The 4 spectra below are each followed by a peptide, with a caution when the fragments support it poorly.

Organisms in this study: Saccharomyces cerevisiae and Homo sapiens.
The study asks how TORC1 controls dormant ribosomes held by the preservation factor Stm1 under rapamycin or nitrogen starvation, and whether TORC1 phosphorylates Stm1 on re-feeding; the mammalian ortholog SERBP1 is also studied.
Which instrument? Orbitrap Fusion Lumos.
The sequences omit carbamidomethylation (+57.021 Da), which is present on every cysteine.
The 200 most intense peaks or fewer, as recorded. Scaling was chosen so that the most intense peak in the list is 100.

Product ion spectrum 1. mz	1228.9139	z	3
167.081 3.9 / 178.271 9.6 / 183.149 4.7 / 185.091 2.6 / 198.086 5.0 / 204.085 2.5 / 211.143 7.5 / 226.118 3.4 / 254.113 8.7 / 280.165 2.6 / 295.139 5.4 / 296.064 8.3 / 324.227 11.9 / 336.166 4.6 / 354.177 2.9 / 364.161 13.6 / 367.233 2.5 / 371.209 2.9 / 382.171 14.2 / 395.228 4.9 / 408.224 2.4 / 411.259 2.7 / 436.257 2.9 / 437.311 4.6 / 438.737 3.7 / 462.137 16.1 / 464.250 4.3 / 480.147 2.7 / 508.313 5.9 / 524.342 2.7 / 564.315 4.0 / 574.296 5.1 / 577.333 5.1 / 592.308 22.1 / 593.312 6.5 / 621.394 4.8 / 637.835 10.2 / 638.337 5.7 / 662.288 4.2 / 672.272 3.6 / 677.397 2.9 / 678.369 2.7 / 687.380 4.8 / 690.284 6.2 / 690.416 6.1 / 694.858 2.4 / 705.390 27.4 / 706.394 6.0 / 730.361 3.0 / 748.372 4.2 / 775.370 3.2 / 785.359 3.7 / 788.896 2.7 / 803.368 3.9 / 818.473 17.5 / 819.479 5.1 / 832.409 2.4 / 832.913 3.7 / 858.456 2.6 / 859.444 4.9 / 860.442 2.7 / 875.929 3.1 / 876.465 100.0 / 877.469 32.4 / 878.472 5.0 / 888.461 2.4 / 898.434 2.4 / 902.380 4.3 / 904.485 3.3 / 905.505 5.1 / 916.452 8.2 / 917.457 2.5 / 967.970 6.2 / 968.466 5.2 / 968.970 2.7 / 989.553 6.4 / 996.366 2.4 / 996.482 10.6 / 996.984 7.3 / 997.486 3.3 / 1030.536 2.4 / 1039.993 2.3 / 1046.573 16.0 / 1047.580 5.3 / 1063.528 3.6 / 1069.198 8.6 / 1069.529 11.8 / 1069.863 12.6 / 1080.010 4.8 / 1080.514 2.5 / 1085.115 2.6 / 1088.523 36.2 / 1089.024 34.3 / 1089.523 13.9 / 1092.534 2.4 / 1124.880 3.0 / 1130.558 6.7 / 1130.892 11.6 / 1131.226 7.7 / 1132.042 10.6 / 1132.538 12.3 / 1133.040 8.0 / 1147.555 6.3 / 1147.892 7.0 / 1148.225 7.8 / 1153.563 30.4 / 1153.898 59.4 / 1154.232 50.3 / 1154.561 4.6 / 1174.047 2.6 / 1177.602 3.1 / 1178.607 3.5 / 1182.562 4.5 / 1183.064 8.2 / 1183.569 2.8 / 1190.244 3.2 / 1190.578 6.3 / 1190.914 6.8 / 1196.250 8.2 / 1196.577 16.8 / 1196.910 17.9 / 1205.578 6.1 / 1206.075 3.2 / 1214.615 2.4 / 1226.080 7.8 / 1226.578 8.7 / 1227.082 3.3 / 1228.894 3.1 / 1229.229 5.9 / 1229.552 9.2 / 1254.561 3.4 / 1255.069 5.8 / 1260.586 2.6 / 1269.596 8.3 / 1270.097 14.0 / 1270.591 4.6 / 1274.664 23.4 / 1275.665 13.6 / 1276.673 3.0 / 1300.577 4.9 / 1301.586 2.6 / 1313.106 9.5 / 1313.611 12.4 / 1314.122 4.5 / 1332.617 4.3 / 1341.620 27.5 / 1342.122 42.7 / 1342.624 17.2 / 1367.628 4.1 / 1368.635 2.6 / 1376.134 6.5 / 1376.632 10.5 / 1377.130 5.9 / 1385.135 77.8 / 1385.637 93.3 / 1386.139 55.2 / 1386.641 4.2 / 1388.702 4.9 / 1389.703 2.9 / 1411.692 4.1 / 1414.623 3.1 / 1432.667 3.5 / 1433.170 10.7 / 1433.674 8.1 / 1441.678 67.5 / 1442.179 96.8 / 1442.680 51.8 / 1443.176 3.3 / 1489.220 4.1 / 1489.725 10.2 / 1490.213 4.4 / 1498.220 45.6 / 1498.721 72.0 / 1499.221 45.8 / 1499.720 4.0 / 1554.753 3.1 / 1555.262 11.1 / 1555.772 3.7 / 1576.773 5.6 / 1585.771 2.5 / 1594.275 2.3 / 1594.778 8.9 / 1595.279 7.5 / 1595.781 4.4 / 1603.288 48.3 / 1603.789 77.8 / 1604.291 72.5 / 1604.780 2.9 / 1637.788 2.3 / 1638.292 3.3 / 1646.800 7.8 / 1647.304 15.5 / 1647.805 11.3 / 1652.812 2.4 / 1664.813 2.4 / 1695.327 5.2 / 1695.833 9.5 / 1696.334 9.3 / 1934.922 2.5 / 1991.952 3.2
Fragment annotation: 408.224: y_3 +FNK, 678.369: y_5 +NR, 876.465: y_7 +PT, 438.737: y_7(2+), 989.553: y_8 +I, 1046.573: y_9 +G, 1177.602: y_10 +M, 1274.664: y_11 +P, 637.835: y_11(2+), 1388.702: y_12 +N, 694.858: y_12(2+), 1576.773: y_14 +ST, 788.896: y_14(2+), 832.409: y_15(2+) +S, 875.929: y_16(2+) +S, 967.970: y_18(2+) +PS, 1991.952: y_19 +G, 996.482: y_19(2+), 1039.993: y_20(2+) +S, 1088.523: y_21(2+) +P, 1132.042: y_22(2+) +S, 1182.562: y_23(2+) +T, 1226.080: y_24(2+) +S, 1269.596: y_25(2+) +S, 1313.106: y_26(2+) +S, 1341.620: y_27(2+) +G, 1385.135: y_28(2+) +S, 1441.678: y_29(2+) +I, 1498.220: y_30(2+) +I, 1554.753: y_31(2+) +I, 1603.288: y_32(2+) +P, 1646.800: y_33(2+) +S, 1695.327: y_34(2+) +P, 1130.558: y_34(3+), 296.064: b_3 +GAS(ph), 480.147: b_5 +PS, 690.284: b_7 +PI, 803.368: b_8 +I, 916.452: b_9 +I, 858.456: y_7-H2O, 859.444: y_7-NH3, 1080.010: y_21-NH3(2+), 1174.047: y_23-NH3(2+), 1260.586: y_25-H2O(2+), 1332.617: y_27-H2O(2+), 1376.134: y_28-H2O(2+), 1432.667: y_29-H2O(2+), 1433.170: y_29-NH3(2+), 1489.220: y_30-H2O(2+), 1594.275: y_32-H2O(2+), 1594.778: y_32-NH3(2+), 1637.788: y_33-H2O(2+), 198.086: b_3-H3PO4, 295.139: b_4-H3PO4, 382.171: b_5-H3PO4, 462.137: b_5-H2O, 592.308: b_7-H3PO4, 672.272: b_7-H2O, 705.390: b_8-H3PO4, 785.359: b_8-H2O, 818.473: b_9-H3PO4, 898.434: b_9-H2O, 905.505: b_10-H3PO4, 1411.692: b_16-H3PO4, 1652.812: b_19-H3PO4, 662.288: a_7, 775.370: a_8, 888.461: a_9, 1196.250: p-H3PO4(3+), 1228.894: p(3+), 167.081: int(PS-H2O), 183.149: int(PI-CO), 185.091: int(PS), 211.143: int(PI), 324.227: int(PII), 395.228: int(PSPI), 411.259: int(SPII), 437.311: int(PIII), 508.313: int(PSPII), 524.342: int(PIIIS), 621.394: int(PSPIII), 730.361: int(PTNRFN), 593.312: b_7-H3PO4 iso1, 638.337: y_11(2+) iso1, 706.394: b_8-H3PO4 iso1, 819.479: b_9-H3PO4 iso1, 832.913: y_15(2+) iso1, 860.442: y_7-NH3 iso1, 877.469: y_7 iso1, 878.472: y_7 iso2, 917.457: b_9 iso1, 968.466: y_18(2+) iso1, 968.970: y_18(2+) iso2, 996.984: y_19(2+) iso1, 997.486: y_19(2+) iso2, 1047.580: y_9 iso1, 1080.514: y_21-NH3(2+) iso1, 1089.024: y_21(2+) iso1, 1089.523: y_21(2+) iso2, 1130.892: y_34(3+) iso1, 1131.226: y_34(3+) iso2, 1132.538: y_22(2+) iso1, 1133.040: y_22(2+) iso2, 1178.607: y_10 iso1, 1183.064: y_23(2+) iso1, 1183.569: y_23(2+) iso2, 1196.577: p-H3PO4(3+) iso1, 1196.910: p-H3PO4(3+) iso2, 1226.578: y_24(2+) iso1, 1227.082: y_24(2+) iso2, 1229.229: p(3+) iso1, 1229.552: p(3+) iso2, 1270.097: y_25(2+) iso1, 1270.591: y_25(2+) iso2, 1275.665: y_11 iso1, 1276.673: y_11 iso2, 1313.611: y_26(2+) iso1, 1314.122: y_26(2+) iso2, 1342.122: y_27(2+) iso1, 1342.624: y_27(2+) iso2, 1376.632: y_28-H2O(2+) iso1, 1377.130: y_28-H2O(2+) iso2, 1385.637: y_28(2+) iso1, 1386.139: y_28(2+) iso2, 1386.641: y_28(2+) iso3, 1389.703: y_12 iso1, 1433.674: y_29-NH3(2+) iso1, 1442.179: y_29(2+) iso1, 1442.680: y_29(2+) iso2, 1443.176: y_29(2+) iso3, 1489.725: y_30-H2O(2+) iso1, 1490.213: y_30-H2O(2+) iso2, 1498.721: y_30(2+) iso1, 1499.221: y_30(2+) iso2, 1499.720: y_30(2+) iso3, 1595.279: y_32-NH3(2+) iso1, 1595.781: y_32-NH3(2+) iso2, 1603.789: y_32(2+) iso1, 1604.291: y_32(2+) iso2, 1604.780: y_32(2+) iso3, 1638.292: y_33-H2O(2+) iso1, 1647.304: y_33(2+) iso1, 1647.805: y_33(2+) iso2, 1695.833: y_34(2+) iso1, 1696.334: y_34(2+) iso2
Potential peptides:
  GAS(ph)PSPIIISGSSSTSPSGPSSSSTNPMGIPTNRFNK (prob. 98%)
Order not fixed by the main ion series: G1-S3, P20-S21, S24-T25, P31-T32, N33-R34, F35-K37

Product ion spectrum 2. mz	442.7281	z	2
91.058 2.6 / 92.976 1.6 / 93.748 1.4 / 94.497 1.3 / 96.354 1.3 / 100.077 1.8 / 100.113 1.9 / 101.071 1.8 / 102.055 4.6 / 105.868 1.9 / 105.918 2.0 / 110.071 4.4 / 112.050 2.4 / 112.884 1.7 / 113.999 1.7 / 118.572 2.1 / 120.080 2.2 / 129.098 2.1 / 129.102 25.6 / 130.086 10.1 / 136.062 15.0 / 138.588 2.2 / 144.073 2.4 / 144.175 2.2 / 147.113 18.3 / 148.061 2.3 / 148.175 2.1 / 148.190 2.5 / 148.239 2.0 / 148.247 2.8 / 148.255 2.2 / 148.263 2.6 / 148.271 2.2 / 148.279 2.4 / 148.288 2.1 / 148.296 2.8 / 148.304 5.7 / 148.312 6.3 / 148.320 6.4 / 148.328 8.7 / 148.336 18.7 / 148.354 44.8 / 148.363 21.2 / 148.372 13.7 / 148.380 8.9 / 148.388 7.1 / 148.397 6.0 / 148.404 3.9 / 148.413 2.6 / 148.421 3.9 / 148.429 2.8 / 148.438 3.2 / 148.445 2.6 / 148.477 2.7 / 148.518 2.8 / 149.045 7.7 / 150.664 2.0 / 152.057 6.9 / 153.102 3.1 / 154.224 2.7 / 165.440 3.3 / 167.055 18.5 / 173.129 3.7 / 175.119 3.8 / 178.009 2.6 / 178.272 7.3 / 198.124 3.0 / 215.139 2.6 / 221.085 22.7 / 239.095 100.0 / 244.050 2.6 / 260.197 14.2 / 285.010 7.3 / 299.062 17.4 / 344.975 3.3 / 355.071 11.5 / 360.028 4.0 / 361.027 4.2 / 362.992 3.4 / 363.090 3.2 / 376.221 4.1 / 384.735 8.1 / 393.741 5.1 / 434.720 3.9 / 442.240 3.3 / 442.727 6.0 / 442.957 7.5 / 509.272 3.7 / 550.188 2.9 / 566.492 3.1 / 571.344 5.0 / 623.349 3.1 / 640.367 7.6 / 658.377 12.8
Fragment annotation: none made
Potential peptides: none found

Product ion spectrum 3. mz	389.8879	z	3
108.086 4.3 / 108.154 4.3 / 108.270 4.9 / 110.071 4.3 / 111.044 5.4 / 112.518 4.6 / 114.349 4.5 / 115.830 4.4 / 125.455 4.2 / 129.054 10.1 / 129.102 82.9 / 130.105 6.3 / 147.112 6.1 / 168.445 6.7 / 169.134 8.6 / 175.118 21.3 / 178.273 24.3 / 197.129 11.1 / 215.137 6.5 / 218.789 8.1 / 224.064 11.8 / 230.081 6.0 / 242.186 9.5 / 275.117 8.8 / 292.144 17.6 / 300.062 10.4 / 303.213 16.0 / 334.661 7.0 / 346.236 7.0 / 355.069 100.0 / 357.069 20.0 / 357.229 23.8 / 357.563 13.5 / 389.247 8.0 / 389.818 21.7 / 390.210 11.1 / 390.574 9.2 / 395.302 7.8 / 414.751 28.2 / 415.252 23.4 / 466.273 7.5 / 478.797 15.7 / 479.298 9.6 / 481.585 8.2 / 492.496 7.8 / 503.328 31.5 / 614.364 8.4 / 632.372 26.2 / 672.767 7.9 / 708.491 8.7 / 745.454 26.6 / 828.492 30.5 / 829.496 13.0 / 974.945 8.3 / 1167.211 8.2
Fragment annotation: 175.118: y_1 +R, 303.213: y_2 +K, 503.328: y_4 +SL, 632.372: y_5 +E, 745.454: y_6 +L, 242.186: b_2 +LK, 614.364: y_5-H2O, 828.492: y_7-H3PO4, 414.751: y_7-H3PO4(2+), 478.797: y_8-H3PO4(2+), 357.229: p-H3PO4(3+), 357.563: p-H3PO4(3+) iso1, 415.252: y_7-H3PO4(2+) iso1, 479.298: y_8-H3PO4(2+) iso1, 829.496: y_7-H3PO4 iso1
Potential peptides:
  LKT(ph)LESLKR (prob. 99%)
Order not fixed by the main ion series: L1-K2, S6-L7

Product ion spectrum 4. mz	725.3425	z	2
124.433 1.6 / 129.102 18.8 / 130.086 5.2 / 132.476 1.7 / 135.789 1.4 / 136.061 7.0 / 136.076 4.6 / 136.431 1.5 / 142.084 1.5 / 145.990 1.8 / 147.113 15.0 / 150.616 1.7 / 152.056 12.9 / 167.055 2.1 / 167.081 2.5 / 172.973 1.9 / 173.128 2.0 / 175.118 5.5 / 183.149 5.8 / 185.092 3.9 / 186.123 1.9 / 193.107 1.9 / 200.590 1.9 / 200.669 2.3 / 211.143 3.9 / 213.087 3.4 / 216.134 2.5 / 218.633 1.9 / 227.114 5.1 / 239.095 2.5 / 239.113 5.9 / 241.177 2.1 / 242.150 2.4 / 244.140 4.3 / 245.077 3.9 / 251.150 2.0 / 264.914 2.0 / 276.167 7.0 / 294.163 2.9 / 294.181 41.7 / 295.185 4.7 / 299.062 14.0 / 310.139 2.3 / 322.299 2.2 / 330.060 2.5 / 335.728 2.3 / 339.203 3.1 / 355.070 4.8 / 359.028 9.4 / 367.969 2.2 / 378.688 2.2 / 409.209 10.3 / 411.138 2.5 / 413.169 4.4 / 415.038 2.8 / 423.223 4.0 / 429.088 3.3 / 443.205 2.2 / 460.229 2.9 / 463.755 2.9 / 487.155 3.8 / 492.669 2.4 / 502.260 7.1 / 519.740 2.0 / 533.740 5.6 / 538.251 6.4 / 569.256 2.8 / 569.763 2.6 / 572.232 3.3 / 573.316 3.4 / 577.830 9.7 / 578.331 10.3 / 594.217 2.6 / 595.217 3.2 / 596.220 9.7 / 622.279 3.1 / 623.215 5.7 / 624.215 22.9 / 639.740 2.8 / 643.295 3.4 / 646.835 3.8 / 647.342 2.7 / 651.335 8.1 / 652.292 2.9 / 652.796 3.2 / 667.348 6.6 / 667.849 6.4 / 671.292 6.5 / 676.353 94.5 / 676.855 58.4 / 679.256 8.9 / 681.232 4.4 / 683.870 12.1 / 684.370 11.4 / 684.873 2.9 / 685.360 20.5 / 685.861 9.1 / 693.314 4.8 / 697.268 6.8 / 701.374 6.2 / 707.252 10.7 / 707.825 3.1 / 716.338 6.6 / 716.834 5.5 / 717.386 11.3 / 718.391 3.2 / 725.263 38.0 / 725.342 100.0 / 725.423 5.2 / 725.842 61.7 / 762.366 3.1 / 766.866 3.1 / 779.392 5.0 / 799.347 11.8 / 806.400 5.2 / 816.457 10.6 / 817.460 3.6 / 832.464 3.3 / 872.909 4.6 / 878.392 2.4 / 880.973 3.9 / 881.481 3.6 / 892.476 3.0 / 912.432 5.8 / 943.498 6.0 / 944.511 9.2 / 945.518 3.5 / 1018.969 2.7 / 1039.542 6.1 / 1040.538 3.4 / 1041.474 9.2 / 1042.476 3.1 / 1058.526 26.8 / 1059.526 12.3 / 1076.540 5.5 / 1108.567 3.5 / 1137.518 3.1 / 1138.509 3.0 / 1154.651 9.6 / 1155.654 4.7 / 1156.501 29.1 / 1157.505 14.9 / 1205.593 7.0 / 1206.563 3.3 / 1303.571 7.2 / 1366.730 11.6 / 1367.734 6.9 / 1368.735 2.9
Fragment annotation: 147.113: y_1 +K, 294.181: y_2 +F, 409.209: y_3 +D, 538.251: y_4 +E, 651.335: y_5 +L, 779.392: y_6 +Q, 892.476: y_7 +L, 1039.542: y_8 +F, 244.140: b_2 +SR, 411.138: b_3 +S(ph), 671.292: b_5 +FL, 799.347: b_6 +Q, 912.432: b_7 +L, 1041.474: b_8 +E, 1156.501: b_9 +D, 1303.571: b_10 +F, 652.292: b_10(2+), 129.102: y_1-H2O, 130.086: y_1-NH3, 276.167: y_2-H2O, 762.366: y_6-NH3, 1108.567: y_9-H3PO4, 227.114: b_2-NH3, 460.229: b_4-H3PO4, 573.316: b_5-H3PO4, 701.374: b_6-H3PO4, 943.498: b_8-H3PO4, 1058.526: b_9-H3PO4, 1205.593: b_10-H3PO4, 643.295: a_5, 676.353: p-H3PO4(2+), 716.338: p-H2O(2+), 725.342: p(2+), 242.150: int(LQ), 245.077: int(ED), 295.185: y_2 iso1, 652.796: b_10(2+) iso1, 676.855: p-H3PO4(2+) iso1, 716.834: p-H2O(2+) iso1, 725.842: p(2+) iso1, 1040.538: y_8 iso1, 1042.476: b_8 iso1, 1059.526: b_9-H3PO4 iso1, 1157.505: b_9 iso1
Potential peptides:
  SRS(ph)FLQLEDFK (prob. 98%)
Order not fixed by the main ion series: S1-R2